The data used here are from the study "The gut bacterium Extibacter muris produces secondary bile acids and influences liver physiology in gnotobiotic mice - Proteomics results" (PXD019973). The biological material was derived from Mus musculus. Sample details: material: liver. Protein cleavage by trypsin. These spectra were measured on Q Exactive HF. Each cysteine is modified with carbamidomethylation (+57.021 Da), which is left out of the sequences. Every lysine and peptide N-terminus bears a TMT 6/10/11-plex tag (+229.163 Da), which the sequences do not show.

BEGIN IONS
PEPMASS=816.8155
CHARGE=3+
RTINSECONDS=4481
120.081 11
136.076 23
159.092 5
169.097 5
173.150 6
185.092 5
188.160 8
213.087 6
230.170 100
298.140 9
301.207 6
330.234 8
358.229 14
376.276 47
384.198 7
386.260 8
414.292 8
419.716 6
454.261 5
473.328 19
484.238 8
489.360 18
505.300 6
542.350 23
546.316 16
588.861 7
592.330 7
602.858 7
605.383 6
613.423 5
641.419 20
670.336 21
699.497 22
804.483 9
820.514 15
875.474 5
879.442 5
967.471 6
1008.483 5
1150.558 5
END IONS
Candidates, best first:
#1 QFSSAEEAALKEPIIK (0.99)
Formula: C103[13C]12H189N22[15N]3O32; Error: +0.1 ppm; Protein's organism: Mus musculus; Measured neutral mass: 2447.425 Da; Stretches of unproven order: S4-E6, L10-E12, P13-I14
Fragment matches:
376.276	y1 +K
489.360	y2 +I
699.497	y4 +PI
358.229	b1 +Q
505.300	b2 +F
592.330	b3 +S
879.442	b6 +SAE
1008.483	b7 +E
1150.558	b9 +AA
875.474	b12(2+) +LKE
330.234	a1
613.423	internal-AALK
120.081	immonium F
230.170	cleaved tag